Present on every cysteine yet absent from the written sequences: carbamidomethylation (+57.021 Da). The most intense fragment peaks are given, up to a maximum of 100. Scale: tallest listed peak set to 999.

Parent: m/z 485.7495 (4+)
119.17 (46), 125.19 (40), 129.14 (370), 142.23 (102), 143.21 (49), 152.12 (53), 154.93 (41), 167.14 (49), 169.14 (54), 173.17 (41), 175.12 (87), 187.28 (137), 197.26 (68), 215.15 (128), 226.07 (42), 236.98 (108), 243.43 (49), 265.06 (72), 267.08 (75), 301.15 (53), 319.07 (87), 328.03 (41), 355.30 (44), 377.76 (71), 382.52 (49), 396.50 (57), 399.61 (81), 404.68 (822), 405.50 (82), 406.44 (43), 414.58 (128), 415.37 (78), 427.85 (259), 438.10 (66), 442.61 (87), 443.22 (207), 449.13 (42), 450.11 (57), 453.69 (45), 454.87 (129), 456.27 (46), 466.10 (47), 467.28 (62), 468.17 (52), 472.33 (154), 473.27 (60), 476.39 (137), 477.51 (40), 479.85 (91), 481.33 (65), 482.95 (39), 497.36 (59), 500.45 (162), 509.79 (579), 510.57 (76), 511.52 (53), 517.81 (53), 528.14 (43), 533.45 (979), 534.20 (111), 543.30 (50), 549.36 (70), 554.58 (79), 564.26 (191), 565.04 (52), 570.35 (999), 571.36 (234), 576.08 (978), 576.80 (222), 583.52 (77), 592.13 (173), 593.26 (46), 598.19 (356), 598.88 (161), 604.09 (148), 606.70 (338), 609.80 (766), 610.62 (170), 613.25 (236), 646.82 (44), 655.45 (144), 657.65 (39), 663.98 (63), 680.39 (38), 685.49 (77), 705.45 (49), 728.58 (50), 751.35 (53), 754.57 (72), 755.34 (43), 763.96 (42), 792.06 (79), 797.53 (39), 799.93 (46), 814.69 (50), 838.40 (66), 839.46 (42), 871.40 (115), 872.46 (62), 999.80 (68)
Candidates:
  LTQAAEDCPARRPEAVR | confident, 99%
Modified residues: only the fixed ones
Formula: C79H134N28O27S
Calculated monoisotopic mass: 1938.9694 Da
Intensity explained: 41%
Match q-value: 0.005
Annotation:
175.12 y1+
187.28 a2+
215.15 b2+
319.07 y8+++
404.68 y10+++
442.61 y7++
443.22 y11+++
456.27 y4-H2O+
467.28 b5-H2O+
509.79 y13+++
533.45 y14+++
576.08 y15+++
606.70 y10++
609.80 y16+++
663.98 y11++
763.96 y13++
871.40 b8-H2O+
872.46 b8-H2O+ 13C

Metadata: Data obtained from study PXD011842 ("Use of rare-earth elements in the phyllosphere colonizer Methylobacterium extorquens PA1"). The sample comes from Methylorubrum extorquens PA1. The study examines how rare-earth elements such as La3+ regulate methanol dehydrogenases and other proteins in the phyllosphere bacterium Methylobacterium extorquens PA1. Proteomes of bacteria recovered from Arabidopsis thaliana leaves (in planta) were compared with those of bacteria grown on plates, and La3+-regulated proteins were identified in defined media. Sample details: strain: PA1; material: bacterial cells. Digested with trypsin. Instrument: Orbitrap Fusion; fragmentation: HCD. Fragment m/z values are accurate only to about 0.5.